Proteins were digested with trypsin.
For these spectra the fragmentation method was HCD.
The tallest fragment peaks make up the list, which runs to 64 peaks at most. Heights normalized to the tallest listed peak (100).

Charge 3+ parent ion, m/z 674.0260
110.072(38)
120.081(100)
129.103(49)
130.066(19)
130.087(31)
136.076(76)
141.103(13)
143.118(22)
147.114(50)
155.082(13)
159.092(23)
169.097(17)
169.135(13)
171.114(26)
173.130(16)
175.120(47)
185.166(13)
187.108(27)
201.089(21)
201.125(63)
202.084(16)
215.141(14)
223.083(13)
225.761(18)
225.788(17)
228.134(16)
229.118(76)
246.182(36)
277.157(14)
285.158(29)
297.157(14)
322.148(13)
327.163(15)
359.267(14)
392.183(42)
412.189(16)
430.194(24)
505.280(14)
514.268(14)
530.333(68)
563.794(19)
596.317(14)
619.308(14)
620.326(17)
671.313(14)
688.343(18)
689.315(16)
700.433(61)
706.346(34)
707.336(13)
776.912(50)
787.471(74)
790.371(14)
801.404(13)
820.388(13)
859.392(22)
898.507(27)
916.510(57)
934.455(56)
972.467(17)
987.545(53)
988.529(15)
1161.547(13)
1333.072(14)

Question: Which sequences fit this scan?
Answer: VEYLNSLDVAESGLGNLVK
Posterior probability: 0.99

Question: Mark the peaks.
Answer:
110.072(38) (?)
120.081(100) (?)
129.103(49) (y(1)-H2O)
130.066(19) (?)
130.087(31) (y(1)-NH3)
136.076(76) (immonium Y)
141.103(13) (?)
143.118(22) (VA-CO internal)
147.114(50) (y(1))
155.082(13) (?)
159.092(23) (?)
169.097(17) (?)
169.135(13) (?)
171.114(26) (VA internal)
173.130(16) (?)
175.120(47) (?)
185.166(13) (?)
187.108(27) (?)
201.089(21) (AE internal)
201.125(63) (a(2))
202.084(16) (NS internal)
215.141(14) (?)
223.083(13) (?)
225.761(18) (?)
225.788(17) (?)
228.134(16) (LN internal)
229.118(76) (b(2))
246.182(36) (y(2))
277.157(14) (YL internal)
285.158(29) (LGN internal)
297.157(14) (?)
322.148(13) (?)
327.163(15) (?)
359.267(14) (y(3))
392.183(42) (b(3))
412.189(16) (?)
430.194(24) (NSLD internal)
505.280(14) (?)
514.268(14) (?)
530.333(68) (y(5))
563.794(19) (?)
596.317(14) (?)
619.308(14) (b(5))
620.326(17) (?)
671.313(14) (?)
688.343(18) (b(6)-H2O)
689.315(16) (b(6)-NH3)
700.433(61) (y(7))
706.346(34) (b(6))
707.336(13) (?)
776.912(50) (?)
787.471(74) (y(8))
790.371(14) (?)
801.404(13) (b(7)-H2O)
820.388(13) (?)
859.392(22) (?)
898.507(27) (y(9)-H2O)
916.510(57) (y(9))
934.455(56) (b(8))
972.467(17) (?)
987.545(53) (y(10))
988.529(15) (?)
1161.547(13) (?)
1333.072(14) (?)

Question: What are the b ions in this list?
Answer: b2, b3, b5, b6 and b8.